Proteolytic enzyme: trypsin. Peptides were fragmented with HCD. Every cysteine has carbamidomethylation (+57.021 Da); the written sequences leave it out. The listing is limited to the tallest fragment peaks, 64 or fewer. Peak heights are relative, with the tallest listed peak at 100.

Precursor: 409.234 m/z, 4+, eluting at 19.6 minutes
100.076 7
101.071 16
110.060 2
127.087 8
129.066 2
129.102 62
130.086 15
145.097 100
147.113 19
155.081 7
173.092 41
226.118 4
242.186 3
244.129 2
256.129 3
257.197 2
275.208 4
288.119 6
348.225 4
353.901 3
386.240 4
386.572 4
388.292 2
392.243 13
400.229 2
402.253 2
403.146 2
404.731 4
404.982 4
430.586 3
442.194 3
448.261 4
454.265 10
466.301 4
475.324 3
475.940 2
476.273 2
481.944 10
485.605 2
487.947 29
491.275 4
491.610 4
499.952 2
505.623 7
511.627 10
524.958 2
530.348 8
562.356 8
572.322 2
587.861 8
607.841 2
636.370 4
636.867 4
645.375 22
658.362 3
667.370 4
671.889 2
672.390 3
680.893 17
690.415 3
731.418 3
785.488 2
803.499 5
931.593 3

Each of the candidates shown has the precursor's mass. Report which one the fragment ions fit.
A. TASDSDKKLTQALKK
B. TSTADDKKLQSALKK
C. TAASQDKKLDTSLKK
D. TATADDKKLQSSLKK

It's D: TATADDKKLQSSLKK. b and y ions matched in the spectrum: 7 for A, 4 for B, 9 for C and 22 for D.

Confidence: confident, 99%
Annotation:
mz,ion
101.071,Imm-Q
129.102,y1-H2O
130.086,y1-NH3
145.097,a2
147.113,y1
155.081,b2-H2O
173.092,b2
242.186,KL internal
244.129,DK internal
256.129,b3-H2O
257.197,y2-H2O
275.208,y2
288.119,TAD internal
353.901,y9 3+
388.292,y3
392.243,y10 3+
402.253,y7 2+
403.146,TADD internal
404.731,precursor-H2O 4+
404.982,precursor-H2O 4+ isotope
430.586,y11 3+
442.194,b5-H2O
454.265,y12 3+
466.301,y8 2+
475.324,y4
487.947,y13 3+
511.627,y14 3+
530.348,y9 2+
562.356,y5
587.861,y10 2+
636.370,y11-H2O 2+
636.867,y11-NH3 2+
645.375,y11 2+
671.889,y12-H2O 2+
672.390,y12-H2O 2+ isotope
680.893,y12 2+
690.415,y6
731.418,y13 2+
785.488,y7-H2O
803.499,y7
931.593,y8